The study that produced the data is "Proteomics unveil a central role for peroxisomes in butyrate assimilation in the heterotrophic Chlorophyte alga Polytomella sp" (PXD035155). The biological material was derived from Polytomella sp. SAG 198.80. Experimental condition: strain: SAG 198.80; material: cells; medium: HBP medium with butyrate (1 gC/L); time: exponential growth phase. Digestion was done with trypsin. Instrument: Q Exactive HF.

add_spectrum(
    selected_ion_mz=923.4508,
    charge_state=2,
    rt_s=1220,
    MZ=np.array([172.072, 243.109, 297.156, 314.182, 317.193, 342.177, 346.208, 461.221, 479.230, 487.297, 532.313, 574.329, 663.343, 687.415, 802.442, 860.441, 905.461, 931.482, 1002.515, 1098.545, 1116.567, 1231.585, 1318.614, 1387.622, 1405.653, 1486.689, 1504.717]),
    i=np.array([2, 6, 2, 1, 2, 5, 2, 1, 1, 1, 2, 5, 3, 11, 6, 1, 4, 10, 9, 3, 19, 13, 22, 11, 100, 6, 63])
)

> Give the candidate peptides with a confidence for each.
GNAVVSSDNAEDISAVAAR (confidence 99%)

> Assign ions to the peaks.
| m/z | ion |
|---|---|
| 1405.653 | y14 |
| 1504.717 | y15 |
| 1318.614 | y13 |
| 1116.567 | y11 |
| 1231.585 | y12 |
| 687.415 | y7 |
| 931.482 | y9 |
| 1002.515 | y10 |
| 802.442 | y8 |
| 243.109 | b3 |
| 574.329 | y6 |
| 342.177 | b4 |
| 1098.545 | y11-18 |
| 317.193 | y3 |
| 172.072 | b2 |
| 314.182 | a4 |
| 487.297 | y5 |

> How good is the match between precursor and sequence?
The calculated value is m/z 923.4505, and the resulting error is +0.3 ppm.